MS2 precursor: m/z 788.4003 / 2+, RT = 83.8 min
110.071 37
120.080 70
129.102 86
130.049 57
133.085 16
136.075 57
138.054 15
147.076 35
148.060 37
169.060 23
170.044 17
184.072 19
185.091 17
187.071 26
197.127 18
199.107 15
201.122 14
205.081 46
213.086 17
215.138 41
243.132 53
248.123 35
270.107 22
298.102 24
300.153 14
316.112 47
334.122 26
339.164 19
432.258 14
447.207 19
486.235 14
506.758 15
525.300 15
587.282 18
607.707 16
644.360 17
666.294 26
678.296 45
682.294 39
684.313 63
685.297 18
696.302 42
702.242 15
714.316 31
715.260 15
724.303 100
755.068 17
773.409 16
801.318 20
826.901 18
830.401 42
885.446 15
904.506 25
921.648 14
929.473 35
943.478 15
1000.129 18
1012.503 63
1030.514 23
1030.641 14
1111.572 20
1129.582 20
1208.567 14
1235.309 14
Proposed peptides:
#1 (-17.03)-QNLFTKDVTVIEGE (0.99)
Precursor error: +2.1 ppm
Intensity explained: 33%
Bond coverage: 10 of 13
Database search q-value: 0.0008
Observed mass: 1574.786 Da
Fragment annotation:
- 120.080: immonium F
- 1012.503: b9-H2O
- 130.049: y1-H2O
- 316.112: y3-H2O
- 205.081: y2
- 830.401: b7
- 148.060: y1
- 929.473: b8
- 187.071: y2-H2O
- 334.122: y3
- 1030.514: b9
- 1129.582: b10
- 1111.572: b10-H2O
- 339.164: b3
- 447.207: y4
- 587.282: b5
- 506.758: b9-H2O++
- 486.235: b4
- 300.153: int IEG

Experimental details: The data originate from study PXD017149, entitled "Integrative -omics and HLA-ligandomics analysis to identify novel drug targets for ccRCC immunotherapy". Origin (species): Homo sapiens. Recorded for this sample: material: tumor tissue; clinical group: clear cell renal cell carcinoma; extract: HLA class II peptides (Tü39 and L243 immunoprecipitation). Keep in mind that nobody digested this sample with a protease before measuring it. Mass spectrometer: LTQ Orbitrap. Fragmentation method: HCD.